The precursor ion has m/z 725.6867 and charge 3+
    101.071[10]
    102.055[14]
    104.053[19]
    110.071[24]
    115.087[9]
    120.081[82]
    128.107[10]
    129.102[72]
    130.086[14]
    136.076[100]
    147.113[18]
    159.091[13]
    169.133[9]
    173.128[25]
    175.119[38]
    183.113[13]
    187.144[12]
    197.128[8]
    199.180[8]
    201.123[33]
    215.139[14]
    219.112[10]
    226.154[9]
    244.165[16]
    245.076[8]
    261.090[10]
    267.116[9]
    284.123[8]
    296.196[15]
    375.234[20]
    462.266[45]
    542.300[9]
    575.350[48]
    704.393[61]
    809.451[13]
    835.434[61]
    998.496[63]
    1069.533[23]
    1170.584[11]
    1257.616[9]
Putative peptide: VTITADESTSTAYMELSSLR
P(correct): 0.99
Close rivals: none in contention
Protein match: Immunoglobulin heavy variable 1-69D (IGHV1-69D, A0A0B4J2H0); Protein positions: 87-106; Residues whose order the peaks leave open: V1-T2, I3-T9, S18-L19
Peak annotations:
mz,ion
102.055,immonium E
104.053,immonium M
136.076,immonium Y
173.128,a2
175.119,y1
183.113,b2-H2O
187.144,internal-TI-CO
197.128,internal-TI-H2O
201.123,b2
215.139,internal-TI
245.076,internal-DE
261.090,internal-ME
296.196,b3-H2O
375.234,y3
462.266,y4
575.350,y5
704.393,y6
835.434,y7
998.496,y8
1069.533,y9
1170.584,y10
1257.616,y11

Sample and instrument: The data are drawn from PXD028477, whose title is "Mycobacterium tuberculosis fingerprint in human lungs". The study covers Homo sapiens and Mycobacterium tuberculosis H37Rv. The proteins were cleaved with trypsin. Recorded on Q Exactive HF-X.